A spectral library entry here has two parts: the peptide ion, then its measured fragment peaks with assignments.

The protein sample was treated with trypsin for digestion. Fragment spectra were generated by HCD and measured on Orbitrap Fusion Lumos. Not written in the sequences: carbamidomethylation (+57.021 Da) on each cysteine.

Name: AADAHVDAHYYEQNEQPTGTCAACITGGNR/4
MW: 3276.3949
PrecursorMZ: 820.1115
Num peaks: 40
126.06 47
129.10 25
133.04 25 immonium C(cam)
136.08 21 immonium Y
138.06 81
168.07 31
175.12 19 y1
178.18 21
186.08 29
199.11 13 PT internal
204.09 100
258.11 18 b3
272.17 20
339.17 16
366.14 15
403.21 40 y4
504.25 97 y5
565.28 13 b6
617.34 50 y6
672.29 18 b12++
680.30 15 b7
736.32 29 b13++
751.33 16 b8
777.37 76 y7
793.34 31 b14++
848.41 82 y8
857.86 42 b15++
866.37 19
888.40 22 b9
913.38 17 b16-NH3++
919.44 48 y9
921.89 58 b16++
971.46 13
1051.46 22 b10
1079.48 32 y10
1156.54 24
1214.52 21 b11
1237.54 24 y12
1343.56 19 b12
1435.64 18 y14
ID confidence: 99%

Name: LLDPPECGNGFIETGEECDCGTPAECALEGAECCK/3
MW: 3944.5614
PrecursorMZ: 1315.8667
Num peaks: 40
126.06 16
138.06 42
141.10 12 PA-CO internal
168.07 17
169.10 16 PA internal
186.08 14
204.09 49
290.08 10 EC internal
298.14 26 PAE internal
307.14 31 y2
324.16 19 PPE internal
342.20 10 b3
366.14 12
458.17 12 PAEC internal
467.18 43 y3
529.21 14 PAECA internal
578.21 12 y4-H2O
596.22 33 y4
642.29 11 PAECAL internal
655.25 17 y11-NH3++
667.26 17 y5
724.28 100 y6
747.81 19 y13++
771.34 11
825.38 17 b7
835.31 17 y7-H2O
853.32 56 y7
859.34 15
966.40 38 y8
972.43 24
996.45 10 b9
1037.44 27 y9
1101.47 20
1197.47 34 y10
1200.54 27 b11
1313.62 23 b12
1326.52 22 y11
1397.55 10 y12
1442.67 10 b13
1494.61 87 y13
ID confidence: 99%